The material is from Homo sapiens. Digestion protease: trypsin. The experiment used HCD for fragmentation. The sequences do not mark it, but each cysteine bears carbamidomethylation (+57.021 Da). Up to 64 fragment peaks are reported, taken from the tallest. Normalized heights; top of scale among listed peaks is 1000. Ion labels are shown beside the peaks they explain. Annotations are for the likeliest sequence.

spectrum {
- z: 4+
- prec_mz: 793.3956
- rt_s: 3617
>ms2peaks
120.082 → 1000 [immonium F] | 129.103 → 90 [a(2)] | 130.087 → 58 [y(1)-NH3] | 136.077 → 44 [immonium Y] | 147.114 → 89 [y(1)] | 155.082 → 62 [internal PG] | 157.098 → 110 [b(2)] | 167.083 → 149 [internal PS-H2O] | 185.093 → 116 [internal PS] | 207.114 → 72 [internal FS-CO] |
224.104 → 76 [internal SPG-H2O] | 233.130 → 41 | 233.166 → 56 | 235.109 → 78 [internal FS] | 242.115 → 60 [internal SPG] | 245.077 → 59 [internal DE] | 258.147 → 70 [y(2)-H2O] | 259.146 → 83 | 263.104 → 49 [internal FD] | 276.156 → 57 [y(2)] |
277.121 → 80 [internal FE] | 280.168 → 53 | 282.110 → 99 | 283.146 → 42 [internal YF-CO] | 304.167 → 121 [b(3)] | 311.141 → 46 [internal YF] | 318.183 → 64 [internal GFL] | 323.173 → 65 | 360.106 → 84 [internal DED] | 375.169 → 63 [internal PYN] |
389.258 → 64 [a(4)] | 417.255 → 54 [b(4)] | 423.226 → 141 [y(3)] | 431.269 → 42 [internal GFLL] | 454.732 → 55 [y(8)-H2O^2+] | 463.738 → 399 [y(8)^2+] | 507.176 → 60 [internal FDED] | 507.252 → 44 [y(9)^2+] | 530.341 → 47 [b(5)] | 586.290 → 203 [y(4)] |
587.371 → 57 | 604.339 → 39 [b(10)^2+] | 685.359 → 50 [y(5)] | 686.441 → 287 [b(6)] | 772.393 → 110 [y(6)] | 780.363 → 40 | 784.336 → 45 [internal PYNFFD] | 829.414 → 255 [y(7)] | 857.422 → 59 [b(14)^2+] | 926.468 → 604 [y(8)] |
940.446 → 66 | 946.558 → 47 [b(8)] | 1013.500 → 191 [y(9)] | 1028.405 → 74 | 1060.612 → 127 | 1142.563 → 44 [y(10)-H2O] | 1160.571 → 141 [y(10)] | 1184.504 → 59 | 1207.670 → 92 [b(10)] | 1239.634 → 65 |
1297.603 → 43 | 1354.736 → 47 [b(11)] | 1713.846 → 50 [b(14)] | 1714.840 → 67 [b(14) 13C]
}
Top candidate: VGFLLRPYNFFDEDPSIFSPGSVYFEK - 0.99
Modified residues: none | Elemental formula: C153H212N32O42 | Monoisotopic mass: 3169.5437 Da | Intensity explained: 87% | Bond coverage: 19 of 26 | Order not shown by the fragments: V1-G2, P7-Y8, N9-F10, D12-D14, P15-I17